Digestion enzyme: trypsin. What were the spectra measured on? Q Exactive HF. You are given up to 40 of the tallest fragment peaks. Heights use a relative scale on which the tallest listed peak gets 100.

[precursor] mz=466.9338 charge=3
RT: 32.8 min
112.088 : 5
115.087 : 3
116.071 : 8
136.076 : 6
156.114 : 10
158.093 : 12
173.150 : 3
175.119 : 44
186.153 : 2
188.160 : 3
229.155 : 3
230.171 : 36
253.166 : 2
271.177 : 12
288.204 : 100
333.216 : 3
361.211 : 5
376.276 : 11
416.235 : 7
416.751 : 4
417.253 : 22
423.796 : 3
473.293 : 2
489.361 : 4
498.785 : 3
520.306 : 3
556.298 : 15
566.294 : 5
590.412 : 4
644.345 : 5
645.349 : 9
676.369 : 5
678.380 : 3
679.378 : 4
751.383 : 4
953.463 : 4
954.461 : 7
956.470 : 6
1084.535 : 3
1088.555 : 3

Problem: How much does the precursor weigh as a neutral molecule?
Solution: With 1.00728 as the proton mass, (m/z − 1.00728) × 3 = 1397.780 Da.

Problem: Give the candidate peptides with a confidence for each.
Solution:
  (+229.16)-MK(+229.16)DYDLR | firm

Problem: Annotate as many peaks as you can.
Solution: immonium R-NH3 at 112.088, immonium Y at 136.076, y1-NH3 at 158.093, y1 at 175.119, cleaved tag at 230.171, y2-NH3 at 271.177, y2 at 288.204, a1 at 333.216, b1 at 361.211, b3++ at 417.253, K(+229.16)D internal at 473.293, b4++ at 498.785, b5++ at 556.298, y4 at 566.294, K(+229.16)DYD internal at 751.383

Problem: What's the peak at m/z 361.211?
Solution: Peak at m/z 361.211, assigned b1: the first residue (M), charge 1+.

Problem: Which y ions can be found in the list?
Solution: y1, y2 and y4.

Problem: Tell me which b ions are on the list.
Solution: b1, b3, b4 and b5.